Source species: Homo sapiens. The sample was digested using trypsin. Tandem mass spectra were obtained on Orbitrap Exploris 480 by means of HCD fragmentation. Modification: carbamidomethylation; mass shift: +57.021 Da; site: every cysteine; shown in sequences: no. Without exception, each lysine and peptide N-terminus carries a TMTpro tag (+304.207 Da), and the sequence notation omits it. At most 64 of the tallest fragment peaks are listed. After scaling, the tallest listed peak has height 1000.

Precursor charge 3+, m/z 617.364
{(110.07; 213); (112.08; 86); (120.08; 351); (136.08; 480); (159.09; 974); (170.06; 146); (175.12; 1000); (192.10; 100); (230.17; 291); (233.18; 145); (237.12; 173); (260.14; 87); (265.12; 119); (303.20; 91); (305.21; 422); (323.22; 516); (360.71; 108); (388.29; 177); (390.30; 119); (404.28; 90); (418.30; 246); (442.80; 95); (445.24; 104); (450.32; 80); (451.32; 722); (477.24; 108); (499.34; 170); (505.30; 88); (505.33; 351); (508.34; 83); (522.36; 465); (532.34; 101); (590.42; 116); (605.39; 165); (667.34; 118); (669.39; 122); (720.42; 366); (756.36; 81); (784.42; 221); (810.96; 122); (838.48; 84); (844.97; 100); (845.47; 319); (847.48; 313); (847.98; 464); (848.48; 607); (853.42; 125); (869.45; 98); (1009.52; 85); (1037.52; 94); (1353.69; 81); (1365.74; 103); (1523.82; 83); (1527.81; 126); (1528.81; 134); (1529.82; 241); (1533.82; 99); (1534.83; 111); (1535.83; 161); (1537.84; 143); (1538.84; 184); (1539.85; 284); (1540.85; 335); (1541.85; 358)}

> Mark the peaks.
m/z 175.12: y1+
m/z 159.09: Imm-W
m/z 136.08: Imm-Y
m/z 305.21: tag ion
m/z 120.08: Imm-F
m/z 499.34: b3++
m/z 853.42: y6+
m/z 667.34: y5+
m/z 442.80: b2++
m/z 838.48: b8++

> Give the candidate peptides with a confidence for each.
1) FKLWYTLDR: 90%

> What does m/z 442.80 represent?
m/z 442.80 is identified as b2++, representing the first 2 residues (FK), charge 2+.

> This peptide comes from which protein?
NADH-cytochrome b5 reductase 3 (CYB5R3, P00387), residues 233 to 241.

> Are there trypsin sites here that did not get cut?
1, after K2.